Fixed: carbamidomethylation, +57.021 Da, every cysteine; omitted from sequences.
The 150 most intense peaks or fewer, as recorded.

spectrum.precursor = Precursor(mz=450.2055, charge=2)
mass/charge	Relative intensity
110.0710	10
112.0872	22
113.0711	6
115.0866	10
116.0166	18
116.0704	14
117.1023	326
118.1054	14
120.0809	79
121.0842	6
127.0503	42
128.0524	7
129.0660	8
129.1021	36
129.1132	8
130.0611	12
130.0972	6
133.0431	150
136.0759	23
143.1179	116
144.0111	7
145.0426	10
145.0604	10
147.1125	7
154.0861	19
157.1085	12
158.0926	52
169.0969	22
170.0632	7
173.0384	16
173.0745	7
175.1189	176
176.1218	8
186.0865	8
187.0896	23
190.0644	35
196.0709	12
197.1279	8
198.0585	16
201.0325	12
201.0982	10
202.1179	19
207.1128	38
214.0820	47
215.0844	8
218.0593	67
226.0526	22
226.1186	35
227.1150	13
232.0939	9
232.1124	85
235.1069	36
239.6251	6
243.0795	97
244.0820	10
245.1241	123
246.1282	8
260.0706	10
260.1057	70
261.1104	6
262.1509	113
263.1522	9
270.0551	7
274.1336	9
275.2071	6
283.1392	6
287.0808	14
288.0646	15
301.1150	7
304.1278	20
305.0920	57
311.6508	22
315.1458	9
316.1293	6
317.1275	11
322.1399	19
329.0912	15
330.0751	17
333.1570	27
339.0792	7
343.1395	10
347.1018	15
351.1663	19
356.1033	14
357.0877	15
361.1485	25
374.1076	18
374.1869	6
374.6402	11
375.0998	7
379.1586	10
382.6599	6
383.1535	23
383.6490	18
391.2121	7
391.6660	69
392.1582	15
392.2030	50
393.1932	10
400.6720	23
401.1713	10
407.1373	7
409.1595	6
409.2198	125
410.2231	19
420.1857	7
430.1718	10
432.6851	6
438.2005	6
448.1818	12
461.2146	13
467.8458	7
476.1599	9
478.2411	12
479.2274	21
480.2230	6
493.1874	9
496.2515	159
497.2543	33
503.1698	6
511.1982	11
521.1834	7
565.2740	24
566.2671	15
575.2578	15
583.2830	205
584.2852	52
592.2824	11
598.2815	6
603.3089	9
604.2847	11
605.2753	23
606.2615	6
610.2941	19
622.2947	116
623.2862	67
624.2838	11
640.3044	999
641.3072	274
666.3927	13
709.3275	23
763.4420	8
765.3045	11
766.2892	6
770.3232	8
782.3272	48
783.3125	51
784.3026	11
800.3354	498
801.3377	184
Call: VCGSSFSR
Confidence: confident
Mods: only the fixed ones
Bonds covered: 7 of 7
Measured neutral mass: 898.396 Da
Assigned peaks: 112.0872 [immonium R-NH3]; 120.0809 [immonium F]; 121.0842 [immonium F isotope]; 127.0503 [internal GS-H2O]; 128.0524 [internal GS-H2O isotope]; 129.1132 [immonium R]; 133.0431 [immonium C(cam)]; 145.0604 [internal GS]; 157.1085 [y1-H2O]; 158.0926 [y1-NH3]; 175.1189 [y1]; 176.1218 [y1 isotope]; 190.0644 [internal CG-CO]; 207.1128 [internal SF-CO]; 214.0820 [internal GSS-H2O]; 215.0844 [internal GSS-H2O isotope]; 218.0593 [internal CG]; 232.0939 [internal GSS]; 232.1124 [a2]; 235.1069 [internal SF]; 239.6251 [y4-H2O 2+]; 245.1241 [y2-NH3]; 246.1282 [y2-NH3 isotope]; 260.1057 [b2]; 261.1104 [b2 isotope]; 262.1509 [y2]; 263.1522 [y2 isotope]; 283.1392 [y5-H2O 2+]; 287.0808 [internal CGS-H2O]; 304.1278 [internal SSF-H2O]; 305.0920 [internal CGS]; 311.6508 [y6-H2O 2+]; 317.1275 [b3]; 322.1399 [internal SSF]; 379.1586 [internal GSSF]; 391.2121 [y3-H2O]; 391.6660 [y7-H2O 2+]; 392.1582 [y7-NH3 2+]; 400.6720 [y7 2+]; 401.1713 [y7 2+ isotope]; 409.2198 [y3]; 410.2231 [y3 isotope]; 478.2411 [y4-H2O]; 479.2274 [y4-NH3]; 496.2515 [y4]; 497.2543 [y4 isotope]; 565.2740 [y5-H2O]; 583.2830 [y5]; 584.2852 [y5 isotope]; 622.2947 [y6-H2O]; 640.3044 [y6]; 641.3072 [y6 isotope]; 782.3272 [y7-H2O]; 783.3125 [y7-NH3]; 800.3354 [y7]; 801.3377 [y7 isotope]

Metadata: Sample details: run type: standard. Fragmented by HCD. Sample: chemically synthesised peptides.